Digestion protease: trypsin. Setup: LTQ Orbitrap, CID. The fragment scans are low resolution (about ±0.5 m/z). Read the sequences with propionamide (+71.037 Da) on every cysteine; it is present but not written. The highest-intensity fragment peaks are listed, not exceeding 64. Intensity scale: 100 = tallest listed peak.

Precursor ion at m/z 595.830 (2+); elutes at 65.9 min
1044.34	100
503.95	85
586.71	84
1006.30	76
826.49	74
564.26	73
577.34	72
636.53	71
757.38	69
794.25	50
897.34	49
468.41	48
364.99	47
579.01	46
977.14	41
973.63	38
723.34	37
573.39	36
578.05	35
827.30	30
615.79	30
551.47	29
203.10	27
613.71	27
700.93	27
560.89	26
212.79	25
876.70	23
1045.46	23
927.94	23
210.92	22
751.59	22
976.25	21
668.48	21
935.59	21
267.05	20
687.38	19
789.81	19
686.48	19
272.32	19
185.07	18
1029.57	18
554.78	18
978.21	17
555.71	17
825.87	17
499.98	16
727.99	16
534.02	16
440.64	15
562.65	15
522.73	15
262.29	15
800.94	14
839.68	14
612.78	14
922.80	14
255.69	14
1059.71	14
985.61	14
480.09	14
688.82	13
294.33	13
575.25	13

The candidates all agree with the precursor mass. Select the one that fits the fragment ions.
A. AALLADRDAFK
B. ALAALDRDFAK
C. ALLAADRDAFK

Chosen: B (ALAALDRDFAK). How many b and y ions match? 14 for A, 16 for B and 14 for C.

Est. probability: 99%
Ion assignments: b2+ at 185.07, y3+ at 364.99, y8++ at 468.41, y4+ at 480.09, y9++ at 503.95, prec-H2O++ at 586.71, y5+ at 636.53, b8+ at 826.49, b8+ isotope at 827.30, y8+ at 935.59, b9+ at 973.63, y9+ at 1006.30, b10+ at 1044.34, b10+ isotope at 1045.46